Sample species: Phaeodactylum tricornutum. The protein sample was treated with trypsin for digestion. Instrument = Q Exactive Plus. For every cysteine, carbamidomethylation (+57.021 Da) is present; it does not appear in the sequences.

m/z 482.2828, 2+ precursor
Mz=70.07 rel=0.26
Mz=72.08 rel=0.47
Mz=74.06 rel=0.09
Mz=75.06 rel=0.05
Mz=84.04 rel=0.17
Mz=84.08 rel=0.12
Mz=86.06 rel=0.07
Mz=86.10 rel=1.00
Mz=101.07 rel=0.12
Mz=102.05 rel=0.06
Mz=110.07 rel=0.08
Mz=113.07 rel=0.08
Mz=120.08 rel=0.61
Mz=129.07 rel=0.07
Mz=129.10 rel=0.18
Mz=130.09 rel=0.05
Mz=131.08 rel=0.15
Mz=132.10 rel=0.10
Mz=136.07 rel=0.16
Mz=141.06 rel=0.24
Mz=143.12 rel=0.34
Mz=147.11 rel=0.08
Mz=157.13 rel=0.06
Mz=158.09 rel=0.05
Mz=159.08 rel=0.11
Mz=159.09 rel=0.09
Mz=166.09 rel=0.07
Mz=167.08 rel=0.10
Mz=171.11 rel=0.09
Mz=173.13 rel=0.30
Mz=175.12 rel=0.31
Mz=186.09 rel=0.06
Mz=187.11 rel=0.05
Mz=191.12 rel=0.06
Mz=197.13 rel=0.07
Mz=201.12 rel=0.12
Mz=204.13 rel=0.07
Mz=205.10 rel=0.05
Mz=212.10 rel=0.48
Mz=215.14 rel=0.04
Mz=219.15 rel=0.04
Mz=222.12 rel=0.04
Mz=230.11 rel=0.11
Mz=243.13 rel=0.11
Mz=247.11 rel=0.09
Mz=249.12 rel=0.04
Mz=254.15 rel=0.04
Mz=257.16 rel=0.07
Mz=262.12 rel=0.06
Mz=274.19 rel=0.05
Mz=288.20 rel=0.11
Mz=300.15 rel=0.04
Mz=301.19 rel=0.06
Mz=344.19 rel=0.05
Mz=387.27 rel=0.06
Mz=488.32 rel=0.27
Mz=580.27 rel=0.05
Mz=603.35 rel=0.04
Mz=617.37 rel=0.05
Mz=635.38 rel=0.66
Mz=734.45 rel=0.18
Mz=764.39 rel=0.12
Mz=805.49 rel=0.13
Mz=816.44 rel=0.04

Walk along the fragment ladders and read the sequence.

In neutral form, the 2+ precursor at m/z 482.2828 has a mass of 962.551 Da.

y ladder as read from the C-terminus, with water plus a proton (19.018) as the base:
y1 175.12: +156.10 = R
y2 274.19: +99.07 = V
y3 387.27: +113.08 = L/I
y4 488.32: +101.05 = T
y5 635.38: +147.06 = F
y6 734.45: +99.07 = V
y7 805.49: +71.04 = A
Last y -> MH+ (whole peptide): 158.07 = a gap, perhaps A + S, or G + T

b series (read from the N-terminus; start 1.007, a proton):
b2 159.08: +158.07 = a gap, perhaps A + S, or G + T
b3 230.11: +71.03 = A

Putting the steps together: [158.07 Da]AVFTLVR. This is not a full sequence. Any L could be I.

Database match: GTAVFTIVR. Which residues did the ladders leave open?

158.07: GT, 158.069 by calculation
Whole peptide: calculated 962.555 Da, measured 962.551.

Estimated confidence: 0.99
Explained peaks:
- immonium V, 72.08
- immonium T, 74.06
- immonium L/I, 86.10
- immonium F, 120.08
- a2, 131.08
- b2-H2O, 141.06
- int. AV-CO, 143.12
- y1-NH3, 158.09
- b2, 159.08
- int. AV, 171.11
- y1, 175.12
- int. TI-H2O, 197.13
- b3-H2O, 212.10
- int. TI, 215.14
- b3, 230.11
- int. FT, 249.12
- y2-NH3, 257.16
- y2, 274.19
- y3, 387.27
- y4, 488.32
- y5-H2O, 617.37
- y5, 635.38
- y6, 734.45
- y7, 805.49